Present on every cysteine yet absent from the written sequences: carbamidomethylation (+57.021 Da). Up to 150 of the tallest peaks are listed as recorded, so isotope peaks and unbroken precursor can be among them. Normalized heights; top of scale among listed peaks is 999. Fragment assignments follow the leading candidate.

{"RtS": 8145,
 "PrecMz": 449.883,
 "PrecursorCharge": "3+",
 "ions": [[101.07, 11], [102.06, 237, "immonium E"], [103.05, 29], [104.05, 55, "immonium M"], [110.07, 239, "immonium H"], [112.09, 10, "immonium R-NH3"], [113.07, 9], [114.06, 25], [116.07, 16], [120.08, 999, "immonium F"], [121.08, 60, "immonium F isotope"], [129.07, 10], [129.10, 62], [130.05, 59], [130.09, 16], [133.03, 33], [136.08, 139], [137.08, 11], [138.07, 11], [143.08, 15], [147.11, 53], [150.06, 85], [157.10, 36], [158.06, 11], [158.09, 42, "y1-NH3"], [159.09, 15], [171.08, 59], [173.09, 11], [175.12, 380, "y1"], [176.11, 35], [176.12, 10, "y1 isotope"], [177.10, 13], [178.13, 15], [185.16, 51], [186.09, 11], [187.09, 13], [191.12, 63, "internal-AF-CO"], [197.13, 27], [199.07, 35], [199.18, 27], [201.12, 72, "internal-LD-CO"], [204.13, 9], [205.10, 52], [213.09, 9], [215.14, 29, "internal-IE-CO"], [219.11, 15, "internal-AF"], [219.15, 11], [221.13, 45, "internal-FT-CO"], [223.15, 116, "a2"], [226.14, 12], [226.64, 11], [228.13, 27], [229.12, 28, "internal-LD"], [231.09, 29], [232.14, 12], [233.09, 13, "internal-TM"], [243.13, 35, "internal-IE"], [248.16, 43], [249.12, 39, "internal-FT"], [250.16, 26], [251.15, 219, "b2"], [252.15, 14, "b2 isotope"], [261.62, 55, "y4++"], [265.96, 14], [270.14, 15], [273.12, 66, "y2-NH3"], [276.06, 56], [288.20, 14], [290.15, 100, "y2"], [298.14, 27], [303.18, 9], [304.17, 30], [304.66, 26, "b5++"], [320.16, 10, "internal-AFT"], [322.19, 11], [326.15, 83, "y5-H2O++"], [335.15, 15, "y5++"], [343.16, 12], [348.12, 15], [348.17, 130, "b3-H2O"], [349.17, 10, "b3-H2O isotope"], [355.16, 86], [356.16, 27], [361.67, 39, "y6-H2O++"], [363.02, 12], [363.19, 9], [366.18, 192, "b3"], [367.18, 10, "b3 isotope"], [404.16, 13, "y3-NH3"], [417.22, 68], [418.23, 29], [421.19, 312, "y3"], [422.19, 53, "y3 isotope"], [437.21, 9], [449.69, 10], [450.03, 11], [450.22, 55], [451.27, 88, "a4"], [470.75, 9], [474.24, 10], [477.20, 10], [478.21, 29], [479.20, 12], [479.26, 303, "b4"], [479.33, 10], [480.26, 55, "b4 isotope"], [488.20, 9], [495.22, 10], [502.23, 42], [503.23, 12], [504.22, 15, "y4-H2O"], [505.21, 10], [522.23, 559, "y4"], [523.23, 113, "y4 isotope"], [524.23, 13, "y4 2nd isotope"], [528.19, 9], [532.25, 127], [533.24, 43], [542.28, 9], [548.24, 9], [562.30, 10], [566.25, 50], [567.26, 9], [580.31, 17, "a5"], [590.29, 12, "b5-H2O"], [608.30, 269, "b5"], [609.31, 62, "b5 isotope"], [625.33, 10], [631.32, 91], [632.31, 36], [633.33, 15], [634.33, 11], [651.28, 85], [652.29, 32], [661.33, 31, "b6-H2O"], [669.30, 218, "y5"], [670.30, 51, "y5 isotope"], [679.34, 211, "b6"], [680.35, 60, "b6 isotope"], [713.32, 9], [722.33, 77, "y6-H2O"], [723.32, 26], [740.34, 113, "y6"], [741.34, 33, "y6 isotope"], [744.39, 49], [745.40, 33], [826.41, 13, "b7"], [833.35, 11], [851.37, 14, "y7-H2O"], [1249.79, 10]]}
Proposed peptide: HLDIEAFTMDR
Conf.: 0.99
Alternatives: -
Chemical formula: C58H90N16O19S; Explained intensity: 71%; Bonds covered: 9 of 10; Species: Homo sapiens; Order not fixed by the main ion series: H1-L2

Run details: Sample origin: Homo sapiens. Fragmentation technique: HCD.